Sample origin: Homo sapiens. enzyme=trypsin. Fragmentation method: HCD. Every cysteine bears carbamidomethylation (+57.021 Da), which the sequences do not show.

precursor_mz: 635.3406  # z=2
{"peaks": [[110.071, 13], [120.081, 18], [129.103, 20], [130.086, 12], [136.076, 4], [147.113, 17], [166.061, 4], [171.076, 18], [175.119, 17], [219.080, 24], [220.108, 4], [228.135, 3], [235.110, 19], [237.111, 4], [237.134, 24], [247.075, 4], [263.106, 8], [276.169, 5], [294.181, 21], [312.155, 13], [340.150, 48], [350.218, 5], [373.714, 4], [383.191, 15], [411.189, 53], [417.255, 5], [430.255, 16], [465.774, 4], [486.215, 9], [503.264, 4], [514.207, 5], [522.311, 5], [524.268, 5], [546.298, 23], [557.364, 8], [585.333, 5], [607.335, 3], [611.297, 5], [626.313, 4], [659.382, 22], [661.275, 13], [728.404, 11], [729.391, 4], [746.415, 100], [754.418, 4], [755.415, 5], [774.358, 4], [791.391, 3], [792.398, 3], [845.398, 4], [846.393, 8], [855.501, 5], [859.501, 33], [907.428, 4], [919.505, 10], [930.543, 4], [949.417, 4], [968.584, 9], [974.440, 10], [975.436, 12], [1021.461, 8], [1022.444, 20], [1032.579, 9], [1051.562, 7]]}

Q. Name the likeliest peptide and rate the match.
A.
1) (-17.03)-QDLALSIENKR, probability 90%

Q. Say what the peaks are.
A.
* 746.415 = y6
* 411.189 = b4
* 340.150 = b3
* 859.501 = y7
* 546.298 = y4
* 659.382 = y5
* 175.119 = y1
* 430.255 = y7^2+
* 383.191 = a4
* 312.155 = a3
* 728.404 = y6-18
* 524.268 = b5
* 522.311 = y9^2+
* 611.297 = b6
* 417.255 = y3
* 930.543 = y8
* 465.774 = y8^2+
* 373.714 = y6^2+
* 729.391 = y6-17